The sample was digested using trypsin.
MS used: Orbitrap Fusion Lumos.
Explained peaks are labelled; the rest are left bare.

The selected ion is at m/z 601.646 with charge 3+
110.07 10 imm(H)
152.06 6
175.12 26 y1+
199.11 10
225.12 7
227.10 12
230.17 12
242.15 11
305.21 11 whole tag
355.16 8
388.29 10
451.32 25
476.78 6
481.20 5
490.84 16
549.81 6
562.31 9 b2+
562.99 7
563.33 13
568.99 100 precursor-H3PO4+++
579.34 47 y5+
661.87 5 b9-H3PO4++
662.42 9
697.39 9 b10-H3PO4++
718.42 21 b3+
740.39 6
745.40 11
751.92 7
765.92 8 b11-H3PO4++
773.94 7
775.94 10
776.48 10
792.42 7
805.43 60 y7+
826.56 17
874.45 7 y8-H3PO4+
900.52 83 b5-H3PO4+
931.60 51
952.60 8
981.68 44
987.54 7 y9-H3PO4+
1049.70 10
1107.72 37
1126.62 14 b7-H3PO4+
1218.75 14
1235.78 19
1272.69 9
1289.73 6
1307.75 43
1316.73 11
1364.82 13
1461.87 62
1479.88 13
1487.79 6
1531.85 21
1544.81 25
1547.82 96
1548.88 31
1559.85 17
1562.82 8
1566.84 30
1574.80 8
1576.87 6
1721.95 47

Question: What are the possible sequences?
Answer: (+304.21)-QERLS(+79.97)PEPVAHR
Probability correct: 0.99

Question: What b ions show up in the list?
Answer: b2 and b3.

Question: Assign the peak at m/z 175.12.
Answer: The peak at m/z 175.12 is assigned to y1+, which represents the last residue (R), charge 1+.

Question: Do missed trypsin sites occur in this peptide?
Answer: Uncut after R3; total 1.

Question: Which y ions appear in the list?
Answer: y1, y5 and y7.